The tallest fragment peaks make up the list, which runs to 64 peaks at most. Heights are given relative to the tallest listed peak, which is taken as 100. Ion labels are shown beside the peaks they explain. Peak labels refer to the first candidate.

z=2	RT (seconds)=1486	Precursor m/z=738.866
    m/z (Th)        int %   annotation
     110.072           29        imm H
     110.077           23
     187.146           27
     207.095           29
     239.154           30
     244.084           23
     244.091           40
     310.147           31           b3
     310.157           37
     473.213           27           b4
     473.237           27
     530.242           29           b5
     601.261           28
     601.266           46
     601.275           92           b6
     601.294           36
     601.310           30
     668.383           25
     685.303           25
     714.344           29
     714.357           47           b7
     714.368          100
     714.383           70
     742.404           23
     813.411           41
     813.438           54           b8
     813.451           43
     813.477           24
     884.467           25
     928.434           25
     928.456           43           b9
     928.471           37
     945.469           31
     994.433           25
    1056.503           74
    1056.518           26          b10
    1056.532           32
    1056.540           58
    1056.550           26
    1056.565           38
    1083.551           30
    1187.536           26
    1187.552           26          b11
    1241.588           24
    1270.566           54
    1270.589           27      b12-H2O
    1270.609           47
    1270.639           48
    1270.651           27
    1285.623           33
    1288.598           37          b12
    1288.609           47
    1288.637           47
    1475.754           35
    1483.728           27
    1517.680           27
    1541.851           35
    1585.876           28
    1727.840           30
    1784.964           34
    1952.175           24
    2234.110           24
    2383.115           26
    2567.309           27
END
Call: ATHYGAIVDQMTLG, 99%
Mods: none; Explained intensity: 20%; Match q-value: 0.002; Protein match: Lysosomal alpha-mannosidase (MAN2B1, O00754); Position in protein: 162-175; Taxon: Homo sapiens

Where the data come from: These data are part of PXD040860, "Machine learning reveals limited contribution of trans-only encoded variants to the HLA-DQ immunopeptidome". The sample is from Homo sapiens. The sample: run type: fraction series; strain: IHW09063; material: HLA-homozygous B lymphoblastoid cells; medium: RPMI with 15% fetal bovine serum and sodium pyruvate; extract: HLA-DQ-bound peptides (SPVL3 antibody affinity eluate); fraction: RP-HPLC fraction 22. No protease was added before measurement. The mass spectrometer used for acquisition was TripleTOF 5600.